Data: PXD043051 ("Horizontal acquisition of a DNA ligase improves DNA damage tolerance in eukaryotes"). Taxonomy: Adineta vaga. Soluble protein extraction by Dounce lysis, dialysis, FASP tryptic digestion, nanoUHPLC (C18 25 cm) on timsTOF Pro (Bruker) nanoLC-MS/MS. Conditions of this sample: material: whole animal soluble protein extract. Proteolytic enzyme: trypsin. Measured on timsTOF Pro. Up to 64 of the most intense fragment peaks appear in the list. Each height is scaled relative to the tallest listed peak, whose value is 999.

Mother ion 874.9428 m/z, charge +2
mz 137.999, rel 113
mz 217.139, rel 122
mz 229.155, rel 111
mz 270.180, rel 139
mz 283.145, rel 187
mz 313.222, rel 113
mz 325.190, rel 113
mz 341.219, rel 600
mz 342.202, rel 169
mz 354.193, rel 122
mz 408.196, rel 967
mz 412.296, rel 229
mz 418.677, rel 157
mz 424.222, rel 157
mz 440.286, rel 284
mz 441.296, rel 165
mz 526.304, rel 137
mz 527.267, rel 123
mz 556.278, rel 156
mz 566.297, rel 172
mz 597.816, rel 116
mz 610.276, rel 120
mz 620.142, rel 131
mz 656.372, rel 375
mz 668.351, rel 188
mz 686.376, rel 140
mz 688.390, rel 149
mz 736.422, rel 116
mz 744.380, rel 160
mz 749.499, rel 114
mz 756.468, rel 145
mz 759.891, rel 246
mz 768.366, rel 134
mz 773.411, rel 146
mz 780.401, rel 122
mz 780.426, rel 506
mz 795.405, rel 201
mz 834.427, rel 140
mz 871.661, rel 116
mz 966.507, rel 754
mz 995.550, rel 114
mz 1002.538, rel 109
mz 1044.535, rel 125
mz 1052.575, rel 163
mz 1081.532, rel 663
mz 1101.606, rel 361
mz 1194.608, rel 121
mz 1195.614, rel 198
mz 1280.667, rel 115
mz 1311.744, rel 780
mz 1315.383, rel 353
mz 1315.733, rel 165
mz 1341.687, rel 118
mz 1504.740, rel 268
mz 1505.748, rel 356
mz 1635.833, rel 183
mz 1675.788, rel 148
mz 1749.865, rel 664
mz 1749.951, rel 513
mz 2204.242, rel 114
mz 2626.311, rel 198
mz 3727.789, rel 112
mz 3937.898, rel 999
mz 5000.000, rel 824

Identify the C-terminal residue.
Arginine, written R.

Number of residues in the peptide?
Length: 13 residues.

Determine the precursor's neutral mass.
The value is 1747.871 Da, the product of (m/z − 1.00728) and 2.

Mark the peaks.
y6: 780.426
y7: 966.507
y8: 1081.532
y9: 1194.608
y9^2+: 597.816
y10: 1341.687
y11: 1504.740
b3: 408.196
b5: 668.351
a2: 217.139
internal YFL: 424.222
y11 M+1: 1505.748

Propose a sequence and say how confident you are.
1. IMYFLDWDTLLYR, confident

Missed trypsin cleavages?
The peptide contains none.